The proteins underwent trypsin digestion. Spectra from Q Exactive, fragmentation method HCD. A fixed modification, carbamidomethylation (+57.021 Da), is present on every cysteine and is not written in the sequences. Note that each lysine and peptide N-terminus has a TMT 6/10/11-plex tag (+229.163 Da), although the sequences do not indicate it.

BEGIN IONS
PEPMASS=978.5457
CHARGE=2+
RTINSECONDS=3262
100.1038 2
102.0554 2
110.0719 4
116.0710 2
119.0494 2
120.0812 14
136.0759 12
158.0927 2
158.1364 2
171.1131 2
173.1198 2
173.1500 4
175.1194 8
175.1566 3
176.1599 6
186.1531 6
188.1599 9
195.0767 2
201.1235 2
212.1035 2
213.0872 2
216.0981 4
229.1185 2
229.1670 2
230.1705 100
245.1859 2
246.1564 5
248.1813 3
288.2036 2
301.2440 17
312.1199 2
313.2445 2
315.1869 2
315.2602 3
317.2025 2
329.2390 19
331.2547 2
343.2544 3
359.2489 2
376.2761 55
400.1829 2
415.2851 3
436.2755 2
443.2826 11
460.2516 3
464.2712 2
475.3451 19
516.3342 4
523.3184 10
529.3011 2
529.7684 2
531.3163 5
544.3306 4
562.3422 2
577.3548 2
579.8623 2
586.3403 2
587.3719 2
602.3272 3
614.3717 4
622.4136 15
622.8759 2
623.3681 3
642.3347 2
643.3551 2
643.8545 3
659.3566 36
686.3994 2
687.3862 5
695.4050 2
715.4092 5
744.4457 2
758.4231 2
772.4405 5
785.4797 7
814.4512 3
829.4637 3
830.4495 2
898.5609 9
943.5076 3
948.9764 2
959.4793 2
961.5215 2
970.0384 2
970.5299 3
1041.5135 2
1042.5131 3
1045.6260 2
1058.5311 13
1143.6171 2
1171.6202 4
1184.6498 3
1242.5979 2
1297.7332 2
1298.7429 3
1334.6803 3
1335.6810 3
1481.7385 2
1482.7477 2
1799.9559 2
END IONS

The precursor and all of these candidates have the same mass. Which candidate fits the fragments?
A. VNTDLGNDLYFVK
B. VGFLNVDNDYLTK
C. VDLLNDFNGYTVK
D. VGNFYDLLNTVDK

VNTDLGNDLYFVK, choice A.

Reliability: high
Explained peaks:
m/z 120.0812: imm F
m/z 136.0759: imm Y
m/z 171.1131: int LG
m/z 201.1235: int DL-CO
m/z 216.0981: int NT
m/z 229.1185: int DL
m/z 230.1705: whole tag
m/z 301.2440: a(1)
m/z 329.2390: b(1)
m/z 359.2489: y(1)-NH3
m/z 376.2761: y(1)
m/z 400.1829: int DLGN
m/z 415.2851: a(2)
m/z 443.2826: b(2)
m/z 475.3451: y(2)
m/z 516.3342: a(3)
m/z 544.3306: b(3)
m/z 622.4136: y(3)
m/z 642.3347: b(4)-NH3
m/z 659.3566: b(4)
m/z 744.4457: a(5)
m/z 772.4405: b(5)
m/z 785.4797: y(4)
m/z 829.4637: b(6)
m/z 898.5609: y(5)
m/z 943.5076: b(7)
m/z 970.0384: precursor-NH3++
m/z 1041.5135: b(8)-NH3
m/z 1058.5311: b(8)
m/z 1143.6171: a(9)
m/z 1171.6202: b(9)
m/z 1184.6498: y(8)
m/z 1297.7332: y(9)
m/z 1298.7429: y(9) iso1
m/z 1334.6803: b(10)
m/z 1335.6810: b(10) iso1
m/z 1481.7385: b(11)
m/z 1482.7477: b(11) iso1